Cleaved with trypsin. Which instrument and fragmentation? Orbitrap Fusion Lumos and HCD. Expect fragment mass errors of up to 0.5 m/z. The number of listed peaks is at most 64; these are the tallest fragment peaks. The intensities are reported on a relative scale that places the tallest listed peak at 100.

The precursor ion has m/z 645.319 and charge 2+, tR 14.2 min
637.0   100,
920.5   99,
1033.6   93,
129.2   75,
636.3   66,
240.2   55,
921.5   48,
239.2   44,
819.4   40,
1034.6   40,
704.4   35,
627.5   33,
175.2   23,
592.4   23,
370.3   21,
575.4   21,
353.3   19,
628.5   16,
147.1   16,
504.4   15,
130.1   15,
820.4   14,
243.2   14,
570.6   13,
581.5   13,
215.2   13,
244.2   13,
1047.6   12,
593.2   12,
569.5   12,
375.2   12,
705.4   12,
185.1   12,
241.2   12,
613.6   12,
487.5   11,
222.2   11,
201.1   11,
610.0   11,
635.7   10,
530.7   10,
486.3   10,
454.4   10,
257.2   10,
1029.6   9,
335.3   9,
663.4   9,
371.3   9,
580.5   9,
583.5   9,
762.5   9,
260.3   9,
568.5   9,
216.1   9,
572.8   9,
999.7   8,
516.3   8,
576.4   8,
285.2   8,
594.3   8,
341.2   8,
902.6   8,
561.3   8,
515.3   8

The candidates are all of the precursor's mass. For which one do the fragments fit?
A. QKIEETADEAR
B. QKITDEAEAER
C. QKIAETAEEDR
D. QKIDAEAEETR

The answer is B, QKITDEAEAER.

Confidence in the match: 0.99
Ion assignments: [(175.2, "y1"), (375.2, "y3"), (504.4, "y4"), (575.4, "y5"), (704.4, "y6"), (819.4, "y7"), (920.5, "y8"), (1033.6, "y9"), (581.5, "y10++"), (257.2, "b2"), (370.3, "b3"), (486.3, "y4-H2O"), (902.6, "y8-H2O"), (239.2, "b2-H2O"), (240.2, "b2-NH3"), (353.3, "b3-NH3"), (454.4, "b4-NH3"), (568.5, "b5-H2O"), (569.5, "b5-NH3"), (636.3, "precursor-H2O++"), (576.4, "y5 M+1"), (705.4, "y6 M+1"), (820.4, "y7 M+1"), (921.5, "y8 M+1"), (1034.6, "y9 M+1")]